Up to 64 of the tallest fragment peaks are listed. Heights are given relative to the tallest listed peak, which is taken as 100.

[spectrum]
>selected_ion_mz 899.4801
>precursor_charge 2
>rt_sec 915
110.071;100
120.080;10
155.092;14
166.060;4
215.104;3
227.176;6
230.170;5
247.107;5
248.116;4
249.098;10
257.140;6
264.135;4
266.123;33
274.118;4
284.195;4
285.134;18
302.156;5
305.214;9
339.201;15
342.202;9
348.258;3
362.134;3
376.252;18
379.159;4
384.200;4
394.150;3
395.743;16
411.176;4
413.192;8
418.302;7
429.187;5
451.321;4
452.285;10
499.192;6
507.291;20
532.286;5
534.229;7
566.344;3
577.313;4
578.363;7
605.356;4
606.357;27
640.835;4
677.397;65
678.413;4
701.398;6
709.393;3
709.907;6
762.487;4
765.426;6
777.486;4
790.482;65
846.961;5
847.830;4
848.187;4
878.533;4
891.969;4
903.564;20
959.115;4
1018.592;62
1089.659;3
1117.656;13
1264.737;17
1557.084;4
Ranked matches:
  [TMTpro]-AMVALIDVFHQYS, probability 0.99
Molecular formula: C77[13C]7H129N17[15N]2O22S; Calculated monoisotopic mass: 1796.9456 Da; Error: +0.0 ppm; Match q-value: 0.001; Neutral mass: 1796.946 Da; Order not fixed by the main ion series: none
Fragment assignments: imm(H) at 110.071 | imm(F) at 120.080 | DV internal at 215.104 | LI internal at 227.176 | FH-28 internal at 257.140 | HQ internal at 266.123 | VAL internal at 284.195 | FH internal at 285.134 | MVA internal at 302.156 | intact tag at 305.214 | LID internal at 342.202 | a1 at 348.258 | b1 at 376.252 | y3-18 at 379.159 | VFH internal at 384.200 | FHQ internal at 413.192 | HQY internal at 429.187 | b2 at 507.291 | y4 at 534.229 | a3 at 578.363 | b3 at 606.357 | b4 at 677.397 | b10^2+ at 701.398 | a5 at 762.487 | b11^2+ at 765.426 | b5 at 790.482 | b12^2+ at 846.961 | b6 at 903.564 | b7 at 1018.592 | a8 at 1089.659 | b8 at 1117.656 | b9 at 1264.737

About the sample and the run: The origin of the sample is Homo sapiens. Experimental condition: run type: fraction series; material: spinal cord tissue; extract: high-pH reversed-phase peptide fraction; fraction: 24. Proteolysis: trypsin. Acquired on Orbitrap Astral with HCD.